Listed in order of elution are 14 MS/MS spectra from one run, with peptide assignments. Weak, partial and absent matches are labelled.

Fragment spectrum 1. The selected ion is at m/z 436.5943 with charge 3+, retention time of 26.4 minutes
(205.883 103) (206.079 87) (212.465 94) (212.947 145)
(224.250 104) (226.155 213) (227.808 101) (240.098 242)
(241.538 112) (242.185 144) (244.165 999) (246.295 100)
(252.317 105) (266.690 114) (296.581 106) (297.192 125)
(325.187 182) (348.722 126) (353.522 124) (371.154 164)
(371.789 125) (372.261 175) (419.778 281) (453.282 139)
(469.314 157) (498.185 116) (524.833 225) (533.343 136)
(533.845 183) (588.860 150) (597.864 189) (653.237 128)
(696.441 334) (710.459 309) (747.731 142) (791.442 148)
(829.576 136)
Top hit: unknown

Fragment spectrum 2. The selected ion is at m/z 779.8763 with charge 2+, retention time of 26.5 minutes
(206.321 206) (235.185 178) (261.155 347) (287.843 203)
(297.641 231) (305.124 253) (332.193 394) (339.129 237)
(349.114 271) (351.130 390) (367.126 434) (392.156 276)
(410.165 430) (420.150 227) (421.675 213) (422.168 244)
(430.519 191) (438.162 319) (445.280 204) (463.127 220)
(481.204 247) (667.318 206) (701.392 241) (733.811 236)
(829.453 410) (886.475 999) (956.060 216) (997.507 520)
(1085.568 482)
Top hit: none found

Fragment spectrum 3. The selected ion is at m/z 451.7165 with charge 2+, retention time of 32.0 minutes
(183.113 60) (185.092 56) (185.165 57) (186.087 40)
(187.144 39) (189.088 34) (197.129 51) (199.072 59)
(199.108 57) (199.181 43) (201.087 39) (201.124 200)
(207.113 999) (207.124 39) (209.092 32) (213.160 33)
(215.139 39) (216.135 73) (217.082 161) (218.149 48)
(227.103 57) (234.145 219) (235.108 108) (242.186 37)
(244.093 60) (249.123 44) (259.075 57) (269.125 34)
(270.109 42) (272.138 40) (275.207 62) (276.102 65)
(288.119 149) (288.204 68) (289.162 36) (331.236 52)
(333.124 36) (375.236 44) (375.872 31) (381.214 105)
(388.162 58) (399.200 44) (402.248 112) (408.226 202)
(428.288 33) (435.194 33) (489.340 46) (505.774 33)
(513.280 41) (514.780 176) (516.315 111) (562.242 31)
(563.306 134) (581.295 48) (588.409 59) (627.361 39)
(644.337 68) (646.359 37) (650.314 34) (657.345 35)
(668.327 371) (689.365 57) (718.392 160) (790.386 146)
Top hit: SFSEAFSK - 0.45
Interpreted peaks:
- y2, 234.145
- y3, 381.214
- y5, 581.295
- y6, 668.327
- b2, 235.108
- y2-18, 216.135
- y6-18, 650.314
- a2, 207.113
- internal SEA-18, 270.109
- internal SEA, 288.119

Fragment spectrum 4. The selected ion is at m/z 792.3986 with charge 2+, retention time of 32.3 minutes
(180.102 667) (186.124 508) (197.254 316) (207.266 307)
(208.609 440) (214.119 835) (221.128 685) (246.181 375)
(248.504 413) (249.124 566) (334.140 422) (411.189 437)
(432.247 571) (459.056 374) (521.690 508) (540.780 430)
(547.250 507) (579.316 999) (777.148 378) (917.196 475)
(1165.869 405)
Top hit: none found

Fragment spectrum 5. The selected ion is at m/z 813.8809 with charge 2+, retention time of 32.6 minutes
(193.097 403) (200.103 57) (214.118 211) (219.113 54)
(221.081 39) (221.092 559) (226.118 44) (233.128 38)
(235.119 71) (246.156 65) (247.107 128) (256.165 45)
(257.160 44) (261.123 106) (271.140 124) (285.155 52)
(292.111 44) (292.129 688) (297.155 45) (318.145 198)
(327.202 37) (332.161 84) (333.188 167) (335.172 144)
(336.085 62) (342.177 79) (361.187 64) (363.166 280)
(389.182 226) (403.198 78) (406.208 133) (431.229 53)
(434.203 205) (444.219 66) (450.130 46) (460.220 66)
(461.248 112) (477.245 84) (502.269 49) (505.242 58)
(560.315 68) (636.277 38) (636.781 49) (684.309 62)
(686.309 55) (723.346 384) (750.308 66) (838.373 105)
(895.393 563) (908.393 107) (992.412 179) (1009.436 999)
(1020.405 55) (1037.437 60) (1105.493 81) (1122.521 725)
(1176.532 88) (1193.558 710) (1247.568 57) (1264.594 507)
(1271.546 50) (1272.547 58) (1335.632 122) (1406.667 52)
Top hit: no confident match

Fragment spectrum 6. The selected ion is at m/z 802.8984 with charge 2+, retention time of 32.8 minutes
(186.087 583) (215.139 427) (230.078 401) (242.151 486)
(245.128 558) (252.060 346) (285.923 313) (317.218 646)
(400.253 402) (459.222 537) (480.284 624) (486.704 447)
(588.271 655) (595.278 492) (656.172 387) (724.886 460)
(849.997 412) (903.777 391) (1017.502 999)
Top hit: no reliable match

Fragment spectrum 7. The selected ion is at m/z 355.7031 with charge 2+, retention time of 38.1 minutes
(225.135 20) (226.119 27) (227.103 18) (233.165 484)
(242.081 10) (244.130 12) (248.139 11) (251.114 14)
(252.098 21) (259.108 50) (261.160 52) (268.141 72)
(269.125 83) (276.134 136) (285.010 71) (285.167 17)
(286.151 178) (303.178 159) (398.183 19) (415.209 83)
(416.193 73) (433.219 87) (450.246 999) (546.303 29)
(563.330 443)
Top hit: unidentified

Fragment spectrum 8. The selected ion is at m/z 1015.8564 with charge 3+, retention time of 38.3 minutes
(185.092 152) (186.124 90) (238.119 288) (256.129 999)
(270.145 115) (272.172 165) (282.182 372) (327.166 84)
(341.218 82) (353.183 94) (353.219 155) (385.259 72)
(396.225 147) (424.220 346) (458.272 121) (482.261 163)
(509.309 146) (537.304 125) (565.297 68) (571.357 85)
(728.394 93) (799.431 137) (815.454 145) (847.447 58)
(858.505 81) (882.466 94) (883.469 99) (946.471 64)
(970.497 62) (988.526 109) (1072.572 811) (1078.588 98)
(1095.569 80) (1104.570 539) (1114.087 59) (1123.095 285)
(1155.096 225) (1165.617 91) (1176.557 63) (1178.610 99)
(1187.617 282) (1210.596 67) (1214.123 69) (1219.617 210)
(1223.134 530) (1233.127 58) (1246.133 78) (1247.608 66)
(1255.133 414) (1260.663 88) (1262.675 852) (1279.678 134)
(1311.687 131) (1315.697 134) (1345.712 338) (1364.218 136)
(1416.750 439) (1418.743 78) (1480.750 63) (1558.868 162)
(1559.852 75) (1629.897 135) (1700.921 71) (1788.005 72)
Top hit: no peptide assigned

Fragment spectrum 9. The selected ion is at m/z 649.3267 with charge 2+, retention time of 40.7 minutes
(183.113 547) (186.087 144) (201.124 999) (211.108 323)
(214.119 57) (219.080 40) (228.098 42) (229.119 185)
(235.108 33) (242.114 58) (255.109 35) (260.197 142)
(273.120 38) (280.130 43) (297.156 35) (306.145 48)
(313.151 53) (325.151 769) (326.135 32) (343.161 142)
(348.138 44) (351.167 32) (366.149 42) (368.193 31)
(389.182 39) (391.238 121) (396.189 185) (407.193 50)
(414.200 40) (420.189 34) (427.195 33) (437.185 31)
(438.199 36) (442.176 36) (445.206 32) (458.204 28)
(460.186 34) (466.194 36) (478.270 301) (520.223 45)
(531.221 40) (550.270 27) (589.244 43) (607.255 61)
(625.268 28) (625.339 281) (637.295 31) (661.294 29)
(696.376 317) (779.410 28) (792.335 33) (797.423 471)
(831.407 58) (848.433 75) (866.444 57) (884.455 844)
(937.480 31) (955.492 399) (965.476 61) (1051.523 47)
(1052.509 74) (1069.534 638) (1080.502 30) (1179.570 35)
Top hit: EVNASTAFSMIK - 0.99
Elemental formula: C56H92N14O19S; Calculated mass: 1296.6384 Da; Mass error: +0.4 ppm; Intensity explained: 80%; Bonds covered: 9 of 11; Species: Chlorobaculum tepidum; Order taken from the database: E1-V2, I11-K12
Interpreted peaks:
- y2, 260.197
- y3, 391.238
- y4, 478.270
- y5, 625.339
- y6, 696.376
- y7, 797.423
- y8, 884.455
- y9, 955.492
- y10, 1069.534
- b2, 229.119
- b3, 343.161
- b4, 414.200
- y7-18, 779.410
- y8-18, 866.444
- y9-18, 937.480
- y10-18, 1051.523
- y10-17, 1052.509
- b2-18, 211.108
- b3-18, 325.151
- b3-17, 326.135
- b4-18, 396.189
- a2, 201.124
- internal NA, 186.087
- internal VN, 214.119
- internal SM, 219.080
- internal FS, 235.108
- internal NAS-18, 255.109
- internal NAS, 273.120
- internal AFS, 306.145
- internal FSM-18, 348.138
- internal FSM, 366.149
- internal STAF, 407.193
- internal AFSM, 437.185

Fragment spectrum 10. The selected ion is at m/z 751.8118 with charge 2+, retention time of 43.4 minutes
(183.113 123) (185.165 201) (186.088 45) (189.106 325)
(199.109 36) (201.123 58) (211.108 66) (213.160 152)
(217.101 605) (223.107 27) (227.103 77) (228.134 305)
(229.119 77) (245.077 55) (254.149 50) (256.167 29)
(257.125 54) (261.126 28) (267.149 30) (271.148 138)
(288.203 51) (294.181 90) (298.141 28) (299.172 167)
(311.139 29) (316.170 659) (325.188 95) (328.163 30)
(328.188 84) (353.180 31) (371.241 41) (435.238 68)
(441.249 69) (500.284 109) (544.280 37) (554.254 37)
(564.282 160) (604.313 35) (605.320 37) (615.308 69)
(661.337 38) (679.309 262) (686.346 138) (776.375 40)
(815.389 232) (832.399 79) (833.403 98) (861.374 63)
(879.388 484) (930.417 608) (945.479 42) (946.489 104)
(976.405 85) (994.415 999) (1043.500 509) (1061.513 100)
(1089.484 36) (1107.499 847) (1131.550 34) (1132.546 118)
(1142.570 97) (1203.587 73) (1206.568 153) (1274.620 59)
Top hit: unidentified
Some peaks fit a peptide that may have been co-isolated: LNAAADLGNGYFFK [z=2] - b2 228.134, y2 294.181, b3 299.172, b5 441.249, y4 604.313, y5 661.337, y7 832.399, y8 945.479, y10 1131.550

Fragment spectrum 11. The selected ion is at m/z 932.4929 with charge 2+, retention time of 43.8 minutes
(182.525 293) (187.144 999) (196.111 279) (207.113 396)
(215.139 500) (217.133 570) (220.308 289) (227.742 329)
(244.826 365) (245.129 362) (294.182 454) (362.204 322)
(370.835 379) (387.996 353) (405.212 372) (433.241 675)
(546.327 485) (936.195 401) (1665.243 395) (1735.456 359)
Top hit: TLYASEGQALNAVLAGTGK - 0.60
Interpreted peaks:
- y4, 362.204
- y5, 433.241
- y6, 546.327
- b2, 215.139
- a2, 187.144

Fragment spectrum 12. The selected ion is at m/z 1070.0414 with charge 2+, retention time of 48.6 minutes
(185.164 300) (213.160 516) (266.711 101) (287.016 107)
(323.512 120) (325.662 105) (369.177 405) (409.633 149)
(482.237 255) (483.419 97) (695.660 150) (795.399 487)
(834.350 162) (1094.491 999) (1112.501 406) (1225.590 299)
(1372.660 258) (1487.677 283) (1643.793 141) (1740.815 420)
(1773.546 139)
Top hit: none found

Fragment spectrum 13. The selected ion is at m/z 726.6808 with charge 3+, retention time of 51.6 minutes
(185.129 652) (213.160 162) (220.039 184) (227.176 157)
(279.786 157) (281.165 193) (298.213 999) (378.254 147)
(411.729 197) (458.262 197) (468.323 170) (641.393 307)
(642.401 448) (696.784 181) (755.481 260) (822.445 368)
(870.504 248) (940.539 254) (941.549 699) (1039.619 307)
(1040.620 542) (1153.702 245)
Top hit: not identified

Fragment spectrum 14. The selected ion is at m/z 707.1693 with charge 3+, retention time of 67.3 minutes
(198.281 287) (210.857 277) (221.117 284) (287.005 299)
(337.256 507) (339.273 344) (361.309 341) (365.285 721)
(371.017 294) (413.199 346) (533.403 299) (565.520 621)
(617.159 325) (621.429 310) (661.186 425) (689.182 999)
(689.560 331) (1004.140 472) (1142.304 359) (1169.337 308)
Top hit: unassigned

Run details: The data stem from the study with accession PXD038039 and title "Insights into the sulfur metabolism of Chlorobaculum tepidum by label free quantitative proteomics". Origin (species): Chlorobaculum tepidum TLS. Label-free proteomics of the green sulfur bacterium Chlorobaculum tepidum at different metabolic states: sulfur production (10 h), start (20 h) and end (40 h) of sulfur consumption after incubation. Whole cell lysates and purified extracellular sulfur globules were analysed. Recorded for this sample: material: extracellular sulfur globules; time: 40 hours post incubation. The peptides result from digestion with trypsin. Fragmentation type: HCD.